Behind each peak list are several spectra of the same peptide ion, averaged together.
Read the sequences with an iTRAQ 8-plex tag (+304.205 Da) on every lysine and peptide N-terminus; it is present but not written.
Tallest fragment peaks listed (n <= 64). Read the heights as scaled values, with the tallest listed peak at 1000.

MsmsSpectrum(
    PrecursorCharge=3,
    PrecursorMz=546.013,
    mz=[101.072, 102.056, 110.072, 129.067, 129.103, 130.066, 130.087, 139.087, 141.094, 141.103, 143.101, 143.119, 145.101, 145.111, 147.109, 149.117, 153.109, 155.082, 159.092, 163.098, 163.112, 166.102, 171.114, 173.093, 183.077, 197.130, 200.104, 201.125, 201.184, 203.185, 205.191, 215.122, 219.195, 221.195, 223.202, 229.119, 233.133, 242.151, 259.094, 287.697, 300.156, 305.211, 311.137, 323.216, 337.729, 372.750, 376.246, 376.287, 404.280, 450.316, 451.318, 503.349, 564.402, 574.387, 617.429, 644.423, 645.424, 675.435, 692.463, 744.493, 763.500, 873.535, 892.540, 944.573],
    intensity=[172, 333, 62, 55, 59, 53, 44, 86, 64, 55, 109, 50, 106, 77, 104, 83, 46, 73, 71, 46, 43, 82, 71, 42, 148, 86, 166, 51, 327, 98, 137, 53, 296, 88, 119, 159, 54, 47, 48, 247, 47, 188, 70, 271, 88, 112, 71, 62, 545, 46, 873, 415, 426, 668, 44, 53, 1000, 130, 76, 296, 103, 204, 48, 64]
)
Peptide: VVAAVEAQLK, confident
Modifications: only the fixed ones | Elemental formula: C60[13C]14H130N18[15N]2O20 | Theoretical neutral mass: 1635.0181 Da | Bond coverage: 9 of 9 | From protein: 4-aminobutyrate aminotransferase GabT (gabT, P22256) | Organism: Escherichia coli
Peak labels: 101.07 is immonium Q; 102.06 is immonium E; 143.12 is int(VA-CO); 171.11 is int(VA); 200.10 is int(AQ); 201.13 is int(VE-CO); 229.12 is int(VE); 242.15 is int(QL); 300.16 is int(AVE); 305.21 is cleaved tag; 376.29 is a(1); 404.28 is b(1); 451.32 is y(1); 503.35 is b(2); 564.40 is y(2); 574.39 is b(3); 617.43 is a(4); 645.42 is b(4); 675.44 is y(3)-NH3; 692.46 is y(3); 744.49 is b(5); 763.50 is y(4); 873.54 is b(6); 892.54 is y(5); 944.57 is b(7)

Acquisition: The sample was prepared from Escherichia coli. Spectra were acquired by HCD fragmentation.